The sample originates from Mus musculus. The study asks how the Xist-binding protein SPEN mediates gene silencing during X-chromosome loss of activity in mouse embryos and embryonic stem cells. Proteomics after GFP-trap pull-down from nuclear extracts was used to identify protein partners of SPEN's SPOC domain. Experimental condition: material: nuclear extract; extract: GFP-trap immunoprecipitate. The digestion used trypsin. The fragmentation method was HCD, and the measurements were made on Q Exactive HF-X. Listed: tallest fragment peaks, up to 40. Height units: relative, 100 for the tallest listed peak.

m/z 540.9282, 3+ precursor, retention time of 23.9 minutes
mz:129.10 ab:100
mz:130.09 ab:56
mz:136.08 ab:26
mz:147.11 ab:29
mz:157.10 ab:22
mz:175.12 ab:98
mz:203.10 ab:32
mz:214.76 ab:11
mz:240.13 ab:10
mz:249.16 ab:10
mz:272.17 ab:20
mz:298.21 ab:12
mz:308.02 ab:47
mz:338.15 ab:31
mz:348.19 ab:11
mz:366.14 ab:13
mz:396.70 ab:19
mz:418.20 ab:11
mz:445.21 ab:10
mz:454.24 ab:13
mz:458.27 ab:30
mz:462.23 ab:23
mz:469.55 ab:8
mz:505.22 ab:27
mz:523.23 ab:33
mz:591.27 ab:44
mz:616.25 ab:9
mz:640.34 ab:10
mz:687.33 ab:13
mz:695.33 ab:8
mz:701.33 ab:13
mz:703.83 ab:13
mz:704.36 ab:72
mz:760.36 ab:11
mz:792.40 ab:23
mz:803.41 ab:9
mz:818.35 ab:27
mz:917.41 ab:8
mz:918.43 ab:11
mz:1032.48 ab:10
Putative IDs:
* TTEEKNDVLENNSK	0.99
Modifications: none; Error: -0.7 ppm; Matched intensity: 47%; Protein: M-phase phosphoprotein 8 (Mphosph8, Q3TYA6); Residues: 453-466; Species: Mus musculus; Observed mass: 1619.763 Da; Stretches of unproven order: E3-K5, N6-D7, N12-S13
Matched peaks:
mz:129.10 ab:100 id:y_1-H2O+
mz:130.09 ab:56 id:y_1-NH3+
mz:136.08 ab:26 id:n/a
mz:147.11 ab:29 id:y_1+
mz:157.10 ab:22 id:n/a
mz:175.12 ab:98 id:n/a
mz:203.10 ab:32 id:b_2+
mz:214.76 ab:11 id:n/a
mz:240.13 ab:10 id:n/a
mz:249.16 ab:10 id:n/a
mz:272.17 ab:20 id:n/a
mz:298.21 ab:12 id:n/a
mz:308.02 ab:47 id:n/a
mz:338.15 ab:31 id:n/a
mz:348.19 ab:11 id:y_3+
mz:366.14 ab:13 id:n/a
mz:396.70 ab:19 id:n/a
mz:418.20 ab:11 id:n/a
mz:445.21 ab:10 id:y_4-NH3+
mz:454.24 ab:13 id:n/a
mz:458.27 ab:30 id:n/a
mz:462.23 ab:23 id:y_4+
mz:469.55 ab:8 id:n/a
mz:505.22 ab:27 id:n/a
mz:523.23 ab:33 id:n/a
mz:591.27 ab:44 id:y_5+
mz:616.25 ab:9 id:n/a
mz:640.34 ab:10 id:n/a
mz:687.33 ab:13 id:y_6-NH3+
mz:695.33 ab:8 id:n/a
mz:701.33 ab:13 id:y_12-NH3++
mz:703.83 ab:13 id:n/a
mz:704.36 ab:72 id:y_6+
mz:760.36 ab:11 id:y_13++
mz:792.40 ab:23 id:n/a
mz:803.41 ab:9 id:n/a
mz:818.35 ab:27 id:b_7+
mz:917.41 ab:8 id:b_8+
mz:918.43 ab:11 id:n/a
mz:1032.48 ab:10 id:y_9+